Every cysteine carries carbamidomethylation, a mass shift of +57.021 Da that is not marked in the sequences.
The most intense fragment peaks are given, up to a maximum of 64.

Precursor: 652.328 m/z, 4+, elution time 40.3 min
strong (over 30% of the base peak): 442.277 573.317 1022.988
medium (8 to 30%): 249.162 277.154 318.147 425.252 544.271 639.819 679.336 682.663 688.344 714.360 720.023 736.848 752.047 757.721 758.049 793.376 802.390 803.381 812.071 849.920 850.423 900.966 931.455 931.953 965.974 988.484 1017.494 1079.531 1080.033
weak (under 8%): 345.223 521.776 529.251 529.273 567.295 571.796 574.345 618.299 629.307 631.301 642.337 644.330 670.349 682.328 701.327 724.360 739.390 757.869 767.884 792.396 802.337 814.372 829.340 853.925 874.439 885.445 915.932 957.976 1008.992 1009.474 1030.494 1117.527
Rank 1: ATYLIDETGKIFHESVNDMPLGR
Probability: 0.99
Elemental formula: C115H180N30O37S | Intensity explained: 61% | Bonds covered: 15 of 22 | Residues whose order the peaks leave open: A1-T2, D6-T8, G9-K10, F12-H13, S15-V16, G22-R23
Ion assignments: {"442.28": "y4", "1022.99": "y18(2+)", "573.32": "y5", "1080.03": "y19(2+) 13C", "758.05": "y20(3+) 13C", "720.02": "y19(3+)", "802.39": "y7", "850.42": "y15(2+)", "1017.49": "b18(2+)", "812.07": "y21(3+)", "757.72": "y20(3+)", "1079.53": "y19(2+)", "988.48": "y9", "318.15": "b3-H2O", "682.66": "y18(3+) 13C", "688.34": "y6", "425.25": "y4-NH3", "277.15": "int. YL", "567.30": "y15(3+)", "345.22": "y3", "757.87": "y13(2+)", "701.33": "y12(2+)", "792.40": "b21(3+)", "1117.53": "y10", "682.33": "y18(3+)"}

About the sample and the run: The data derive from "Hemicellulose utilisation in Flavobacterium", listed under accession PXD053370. Derived from Flavobacterium sp. F52. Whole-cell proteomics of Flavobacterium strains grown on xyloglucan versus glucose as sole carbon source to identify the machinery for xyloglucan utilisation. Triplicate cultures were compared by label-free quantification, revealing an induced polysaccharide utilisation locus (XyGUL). The sample: material: whole cells; medium: minimal A medium with glucose. Digestion: trypsin. Instrument: Orbitrap Fusion.